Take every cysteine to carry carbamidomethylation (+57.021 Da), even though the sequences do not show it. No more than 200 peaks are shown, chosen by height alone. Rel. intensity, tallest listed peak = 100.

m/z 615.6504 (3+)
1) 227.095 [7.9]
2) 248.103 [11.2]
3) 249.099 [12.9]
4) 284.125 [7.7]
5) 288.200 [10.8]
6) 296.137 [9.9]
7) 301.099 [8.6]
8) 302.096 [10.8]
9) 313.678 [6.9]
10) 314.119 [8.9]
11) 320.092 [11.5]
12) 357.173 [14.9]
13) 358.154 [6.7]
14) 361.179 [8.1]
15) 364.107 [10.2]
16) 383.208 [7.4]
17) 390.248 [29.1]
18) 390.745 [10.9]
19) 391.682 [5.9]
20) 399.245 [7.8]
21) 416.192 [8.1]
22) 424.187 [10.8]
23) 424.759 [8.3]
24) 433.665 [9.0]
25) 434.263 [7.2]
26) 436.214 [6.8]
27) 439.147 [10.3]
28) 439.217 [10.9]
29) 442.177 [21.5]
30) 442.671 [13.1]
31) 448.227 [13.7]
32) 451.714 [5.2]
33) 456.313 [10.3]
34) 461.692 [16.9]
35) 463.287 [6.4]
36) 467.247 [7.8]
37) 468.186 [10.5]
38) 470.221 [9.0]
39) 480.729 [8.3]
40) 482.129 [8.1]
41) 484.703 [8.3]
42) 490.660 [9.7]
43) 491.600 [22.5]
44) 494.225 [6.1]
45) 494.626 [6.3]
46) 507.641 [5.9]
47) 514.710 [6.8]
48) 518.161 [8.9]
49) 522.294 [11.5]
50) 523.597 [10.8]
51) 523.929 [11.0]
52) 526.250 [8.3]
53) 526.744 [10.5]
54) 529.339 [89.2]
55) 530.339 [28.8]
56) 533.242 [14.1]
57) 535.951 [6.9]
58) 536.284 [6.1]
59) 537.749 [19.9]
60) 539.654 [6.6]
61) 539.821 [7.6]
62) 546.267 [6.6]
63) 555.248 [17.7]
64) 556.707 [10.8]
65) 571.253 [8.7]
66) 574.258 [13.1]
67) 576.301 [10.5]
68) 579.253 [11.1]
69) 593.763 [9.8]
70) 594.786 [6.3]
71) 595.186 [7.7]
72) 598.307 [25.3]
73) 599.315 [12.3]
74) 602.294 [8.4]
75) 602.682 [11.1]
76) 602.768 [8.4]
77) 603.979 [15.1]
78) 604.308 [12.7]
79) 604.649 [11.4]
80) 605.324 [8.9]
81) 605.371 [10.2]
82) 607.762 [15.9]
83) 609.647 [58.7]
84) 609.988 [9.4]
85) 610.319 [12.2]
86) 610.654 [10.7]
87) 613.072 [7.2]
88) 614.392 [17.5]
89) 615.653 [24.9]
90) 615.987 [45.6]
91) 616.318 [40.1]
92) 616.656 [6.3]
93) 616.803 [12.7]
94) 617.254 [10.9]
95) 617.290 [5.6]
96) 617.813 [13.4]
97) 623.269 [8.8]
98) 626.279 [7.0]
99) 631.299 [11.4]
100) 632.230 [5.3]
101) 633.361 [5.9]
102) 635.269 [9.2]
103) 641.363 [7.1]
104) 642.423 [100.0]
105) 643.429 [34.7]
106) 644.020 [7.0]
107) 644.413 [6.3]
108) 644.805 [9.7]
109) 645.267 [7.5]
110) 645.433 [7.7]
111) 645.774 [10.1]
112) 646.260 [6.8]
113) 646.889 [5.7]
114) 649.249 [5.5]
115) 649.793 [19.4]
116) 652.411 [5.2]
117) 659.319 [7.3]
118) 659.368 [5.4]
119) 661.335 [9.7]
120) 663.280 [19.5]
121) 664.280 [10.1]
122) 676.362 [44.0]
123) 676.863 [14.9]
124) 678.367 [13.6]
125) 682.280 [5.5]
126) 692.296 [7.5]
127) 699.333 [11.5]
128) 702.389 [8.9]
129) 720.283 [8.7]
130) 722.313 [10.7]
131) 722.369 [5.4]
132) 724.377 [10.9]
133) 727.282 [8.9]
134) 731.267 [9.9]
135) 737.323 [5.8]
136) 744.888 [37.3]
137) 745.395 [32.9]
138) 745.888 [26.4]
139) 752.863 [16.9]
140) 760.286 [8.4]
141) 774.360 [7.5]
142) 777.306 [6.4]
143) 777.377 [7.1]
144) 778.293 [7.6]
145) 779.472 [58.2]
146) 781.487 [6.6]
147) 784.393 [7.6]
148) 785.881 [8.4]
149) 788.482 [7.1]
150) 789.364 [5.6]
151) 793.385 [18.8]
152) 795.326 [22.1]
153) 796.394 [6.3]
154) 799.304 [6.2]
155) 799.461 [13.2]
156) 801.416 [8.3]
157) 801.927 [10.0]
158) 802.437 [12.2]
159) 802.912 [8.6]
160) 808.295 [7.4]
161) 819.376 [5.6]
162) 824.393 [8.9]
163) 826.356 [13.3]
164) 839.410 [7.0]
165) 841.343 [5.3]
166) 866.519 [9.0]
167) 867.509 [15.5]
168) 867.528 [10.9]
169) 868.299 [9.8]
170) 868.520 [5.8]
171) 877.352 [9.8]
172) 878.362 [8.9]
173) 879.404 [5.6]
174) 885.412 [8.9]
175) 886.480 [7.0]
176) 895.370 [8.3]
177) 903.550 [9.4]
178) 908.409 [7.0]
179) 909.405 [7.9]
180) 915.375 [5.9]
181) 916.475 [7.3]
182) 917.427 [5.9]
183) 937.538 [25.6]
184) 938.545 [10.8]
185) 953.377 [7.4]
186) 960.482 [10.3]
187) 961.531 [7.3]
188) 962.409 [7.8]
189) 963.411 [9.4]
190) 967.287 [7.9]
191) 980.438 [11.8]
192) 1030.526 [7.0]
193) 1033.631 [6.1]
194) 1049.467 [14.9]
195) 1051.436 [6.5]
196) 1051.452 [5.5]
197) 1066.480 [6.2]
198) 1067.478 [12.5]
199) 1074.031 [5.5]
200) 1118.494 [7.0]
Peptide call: EINHGEDLASHLLQLR
Estimated confidence: 99%
Could also be: none close
Calculated monoisotopic mass: 1843.9541 Da; Explained intensity: 38%; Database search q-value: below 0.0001; Precursor neutral mass: 1843.929 Da; Residues whose order the peaks leave open: E1-I2, G5-D7, L13-Q14, L15-R16
Matched peaks:
y5: 642.423
y4: 529.339
parent-H2O^3+: 609.647
y6: 779.472
parent^3+ 13C: 615.987
y12^2+: 676.362
parent^3+ 13C2: 616.318
y13^2+: 744.888
y5 13C: 643.429
y13^2+ 13C: 745.395
y6^2+: 390.248
y4 13C: 530.339
y8: 937.538
parent^3+: 615.653
b7: 795.326
b6-NH3: 663.280
b12-H2O^2+: 649.793
y14-NH3^2+: 793.385
b3: 357.173
y12^2+ 13C: 676.863
b10-NH3: 1049.467
b5-H2O: 533.242
y2: 288.200
internal GED: 302.096
y8 13C: 938.545
b6-NH3 13C: 664.280
y14^2+: 801.927
b11-NH3^2+: 593.763
b9-NH3 13C: 963.411
y7: 866.519
y7-H2O^2+: 424.759
b8 13C: 909.405
b9-NH3: 962.409
b7-NH3: 778.293
b8: 908.409
b7-H2O: 777.306
parent^3+ 13C3: 616.656
b10: 1066.480
b4: 494.225

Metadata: The sample: organism: Macaca fascicularis; material: sperm. The proteins had been digested by trypsin. Measurements were performed with timsTOF Pro as the instrument.